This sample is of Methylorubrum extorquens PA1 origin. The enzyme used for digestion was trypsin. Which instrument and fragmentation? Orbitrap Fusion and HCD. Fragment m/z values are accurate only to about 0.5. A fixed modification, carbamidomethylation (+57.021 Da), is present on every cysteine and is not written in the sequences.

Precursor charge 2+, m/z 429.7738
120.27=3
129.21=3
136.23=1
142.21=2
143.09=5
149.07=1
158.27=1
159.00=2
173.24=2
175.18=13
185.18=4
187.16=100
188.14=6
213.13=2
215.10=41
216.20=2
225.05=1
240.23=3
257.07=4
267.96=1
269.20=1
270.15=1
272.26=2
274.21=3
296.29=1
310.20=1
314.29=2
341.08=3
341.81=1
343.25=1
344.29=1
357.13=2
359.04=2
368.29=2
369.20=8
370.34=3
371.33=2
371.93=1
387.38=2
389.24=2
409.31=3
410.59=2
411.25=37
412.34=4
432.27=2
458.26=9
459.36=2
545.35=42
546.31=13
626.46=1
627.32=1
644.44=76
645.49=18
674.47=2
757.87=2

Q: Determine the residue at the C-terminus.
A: Arginine, written R.

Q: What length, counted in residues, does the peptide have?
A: Its length is 8 residues.

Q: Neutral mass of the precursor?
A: The value is 857.533 Da, the product of (m/z − 1.00728) and 2.

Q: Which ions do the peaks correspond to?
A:
y1: 175.18
a2: 187.16
b2: 215.10
y2: 274.21
y3-H2O: 369.20
y3: 387.38
y4: 458.26
y4 iso1: 459.36
y5: 545.35
y5 iso1: 546.31
y6: 644.44
y6 iso1: 645.49

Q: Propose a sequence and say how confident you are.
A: TLVSAIVR, probability 99%

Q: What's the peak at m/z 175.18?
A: The signal at m/z 175.18 corresponds to y1, namely the last residue (R), charge 1+.

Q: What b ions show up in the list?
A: b2.

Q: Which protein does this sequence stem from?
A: Putative extracellular solute-binding protein, putative sulfonate-binding protein (TK0001_2377, A0A2N9ANT0), residues 263 to 270 (shared; other genes: 1).